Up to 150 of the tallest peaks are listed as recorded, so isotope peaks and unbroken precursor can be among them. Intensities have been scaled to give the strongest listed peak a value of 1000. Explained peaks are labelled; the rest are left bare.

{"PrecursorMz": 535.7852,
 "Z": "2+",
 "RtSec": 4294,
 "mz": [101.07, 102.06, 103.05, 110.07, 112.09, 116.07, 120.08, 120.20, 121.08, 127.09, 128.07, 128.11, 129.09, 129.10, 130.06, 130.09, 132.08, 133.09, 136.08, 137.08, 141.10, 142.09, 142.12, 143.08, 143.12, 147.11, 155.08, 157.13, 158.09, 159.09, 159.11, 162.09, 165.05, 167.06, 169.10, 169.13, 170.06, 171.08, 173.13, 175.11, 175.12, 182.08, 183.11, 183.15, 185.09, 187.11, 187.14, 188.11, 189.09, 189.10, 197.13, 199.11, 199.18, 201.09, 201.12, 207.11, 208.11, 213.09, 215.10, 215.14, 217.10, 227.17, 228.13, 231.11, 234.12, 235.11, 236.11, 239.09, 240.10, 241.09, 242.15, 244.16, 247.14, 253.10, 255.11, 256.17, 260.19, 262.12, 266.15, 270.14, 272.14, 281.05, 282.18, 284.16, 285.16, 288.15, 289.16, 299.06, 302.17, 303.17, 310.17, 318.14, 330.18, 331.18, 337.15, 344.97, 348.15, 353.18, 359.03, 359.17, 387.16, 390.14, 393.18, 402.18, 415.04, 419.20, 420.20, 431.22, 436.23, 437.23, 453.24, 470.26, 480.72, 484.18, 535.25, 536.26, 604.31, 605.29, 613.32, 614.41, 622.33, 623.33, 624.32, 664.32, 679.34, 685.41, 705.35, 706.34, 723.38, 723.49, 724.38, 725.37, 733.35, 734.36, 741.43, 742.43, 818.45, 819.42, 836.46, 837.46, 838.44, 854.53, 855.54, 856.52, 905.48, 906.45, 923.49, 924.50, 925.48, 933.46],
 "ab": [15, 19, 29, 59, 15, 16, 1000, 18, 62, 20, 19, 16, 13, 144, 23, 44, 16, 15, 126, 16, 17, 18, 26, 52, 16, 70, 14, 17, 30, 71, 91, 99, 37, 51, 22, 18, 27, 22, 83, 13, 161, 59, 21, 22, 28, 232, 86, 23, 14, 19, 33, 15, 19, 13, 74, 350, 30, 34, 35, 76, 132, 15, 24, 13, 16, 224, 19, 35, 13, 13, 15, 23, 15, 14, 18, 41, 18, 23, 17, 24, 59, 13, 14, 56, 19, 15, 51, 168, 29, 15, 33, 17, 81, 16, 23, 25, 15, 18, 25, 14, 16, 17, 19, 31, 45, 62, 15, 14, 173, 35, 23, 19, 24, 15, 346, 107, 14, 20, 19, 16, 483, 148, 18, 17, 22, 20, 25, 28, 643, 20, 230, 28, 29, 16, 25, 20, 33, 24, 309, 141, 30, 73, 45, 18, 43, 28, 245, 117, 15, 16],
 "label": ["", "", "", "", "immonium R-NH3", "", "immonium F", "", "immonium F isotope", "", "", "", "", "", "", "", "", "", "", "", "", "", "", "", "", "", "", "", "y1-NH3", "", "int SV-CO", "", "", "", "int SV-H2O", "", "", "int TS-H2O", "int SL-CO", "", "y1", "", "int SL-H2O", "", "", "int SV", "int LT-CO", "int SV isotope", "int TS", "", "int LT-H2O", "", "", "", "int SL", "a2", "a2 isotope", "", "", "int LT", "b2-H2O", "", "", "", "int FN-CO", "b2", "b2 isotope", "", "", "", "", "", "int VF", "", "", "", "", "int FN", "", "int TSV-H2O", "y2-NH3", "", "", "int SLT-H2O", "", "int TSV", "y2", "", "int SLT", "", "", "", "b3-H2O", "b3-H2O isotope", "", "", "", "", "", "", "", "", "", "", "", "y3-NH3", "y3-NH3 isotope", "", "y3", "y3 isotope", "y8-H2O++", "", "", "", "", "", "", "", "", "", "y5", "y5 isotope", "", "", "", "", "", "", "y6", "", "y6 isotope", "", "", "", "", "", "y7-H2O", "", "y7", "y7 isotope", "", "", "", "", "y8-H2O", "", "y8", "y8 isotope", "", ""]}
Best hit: FSLTSVFNR, firm, 99%
Elemental formula: C49H75N13O14; Precursor mass error: +0.2 ppm; Taxon: Drosophila melanogaster

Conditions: The material is from Drosophila melanogaster. Digest: trypsin. Instrument: Q Exactive, HCD.